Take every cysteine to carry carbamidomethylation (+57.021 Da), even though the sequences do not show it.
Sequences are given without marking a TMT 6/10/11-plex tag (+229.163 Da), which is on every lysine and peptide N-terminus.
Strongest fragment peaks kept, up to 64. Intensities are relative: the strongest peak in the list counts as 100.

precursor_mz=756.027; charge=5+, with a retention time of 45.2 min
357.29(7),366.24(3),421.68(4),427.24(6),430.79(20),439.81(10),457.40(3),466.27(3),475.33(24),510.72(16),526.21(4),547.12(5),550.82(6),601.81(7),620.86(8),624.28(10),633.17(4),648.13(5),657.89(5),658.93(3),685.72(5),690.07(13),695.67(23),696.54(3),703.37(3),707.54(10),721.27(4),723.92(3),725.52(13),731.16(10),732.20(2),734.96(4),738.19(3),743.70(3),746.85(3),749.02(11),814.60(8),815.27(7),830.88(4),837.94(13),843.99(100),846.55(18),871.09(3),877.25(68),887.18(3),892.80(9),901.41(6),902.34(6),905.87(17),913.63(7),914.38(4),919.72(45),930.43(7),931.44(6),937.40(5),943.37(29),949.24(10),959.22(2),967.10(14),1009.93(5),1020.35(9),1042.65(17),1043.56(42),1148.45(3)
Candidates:
1. TSETTEAAQVSKPQGPTFKPPVPPRPQGR - confident, 99%
Molecular formula: C159[13C]12H278N43[15N]3O49; Monoisotopic mass: 3775.0989 Da; Intensity explained: 63%; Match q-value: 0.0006; Measured neutral mass: 3775.099 Da
Labelled peaks: 475.33 [b7^2+]; 510.72 [b8^2+]; 547.12 [b3]; 624.28 [b10^2+]; 648.13 [b4]; 695.67 [y17^3+]; 731.16 [b5-H2O]; 732.20 [b5-H2O iso1]; 749.02 [b5]; 843.99 [y19^3+]; 846.55 [b12^2+]; 877.25 [y20^3+]; 892.80 [b19^3+ or y14-H2O^2+]; 919.72 [y21^3+]; 930.43 [y15^2+]; 943.37 [y22^3+]; 949.24 [b7]; 967.10 [y23^3+]; 1020.35 [b8]; 1043.56 [y17^2+ or y25^3+]; 1148.45 [b9]

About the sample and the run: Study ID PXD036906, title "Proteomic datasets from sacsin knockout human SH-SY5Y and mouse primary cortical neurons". The specimen is from Mus musculus. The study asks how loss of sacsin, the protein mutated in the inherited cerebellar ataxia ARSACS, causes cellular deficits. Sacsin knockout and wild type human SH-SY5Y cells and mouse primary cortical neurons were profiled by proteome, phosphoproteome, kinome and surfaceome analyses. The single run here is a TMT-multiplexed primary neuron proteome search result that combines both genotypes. Proteins were cut into peptides with trypsin. Precursors were fragmented using CID. Expect fragment mass errors of up to 0.5 m/z.